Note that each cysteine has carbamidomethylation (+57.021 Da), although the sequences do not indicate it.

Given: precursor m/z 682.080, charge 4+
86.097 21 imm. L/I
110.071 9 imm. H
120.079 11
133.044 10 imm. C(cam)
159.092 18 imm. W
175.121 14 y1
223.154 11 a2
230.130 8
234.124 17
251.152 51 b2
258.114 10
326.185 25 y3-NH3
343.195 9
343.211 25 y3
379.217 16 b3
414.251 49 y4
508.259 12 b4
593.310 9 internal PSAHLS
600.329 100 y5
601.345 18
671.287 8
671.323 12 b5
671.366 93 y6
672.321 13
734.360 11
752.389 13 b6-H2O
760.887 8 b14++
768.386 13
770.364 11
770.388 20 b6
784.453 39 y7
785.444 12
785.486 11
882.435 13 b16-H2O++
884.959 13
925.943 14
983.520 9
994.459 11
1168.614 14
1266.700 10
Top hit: LHQEYVPSAHLSGTCTCLAWAPAR 90%
Mods: only the fixed ones
Molecular formula: C119H181N35O35S2
Bonds covered: 12 of 23
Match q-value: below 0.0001
Taxon: Homo sapiens
Precursor neutral mass: 2724.291 Da

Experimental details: Sample from Homo sapiens. Sample details: material: induced pluripotent stem cells; strain: 32R1-P32. The enzyme used for digestion was trypsin. Mass spectrometer used: TripleTOF 5600.